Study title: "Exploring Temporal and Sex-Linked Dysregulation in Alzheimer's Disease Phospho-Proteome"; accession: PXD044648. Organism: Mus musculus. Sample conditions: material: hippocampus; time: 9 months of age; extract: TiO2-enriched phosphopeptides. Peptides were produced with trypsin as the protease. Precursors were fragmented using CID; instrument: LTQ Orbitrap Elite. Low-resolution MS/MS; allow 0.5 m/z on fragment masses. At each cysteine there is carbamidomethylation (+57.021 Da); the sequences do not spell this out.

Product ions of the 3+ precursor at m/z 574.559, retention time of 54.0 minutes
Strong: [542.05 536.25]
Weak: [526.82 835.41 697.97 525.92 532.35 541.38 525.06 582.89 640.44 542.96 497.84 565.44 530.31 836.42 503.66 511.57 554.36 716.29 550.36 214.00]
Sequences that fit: {"S[Phospho]CDDGLNTFRDEGR": "90%"}
PTMs: phosphorylation on S1
Molecular formula: C64H101N22O30PS
Explained intensity: 79%
Source protein: Rho GTPase-activating protein 23 (Arhgap23, Q69ZH9)
Residues: 619-632
Organism: Mus musculus
Stretches of unproven order: S1-C2, G5-L6, N7-R14
Peak labels:
y8²⁺ 497.84
y10²⁺ 582.89
y11²⁺ 640.44
y12²⁺ 697.97
b9-H2O²⁺ 536.25
p-H3PO4³⁺ 542.05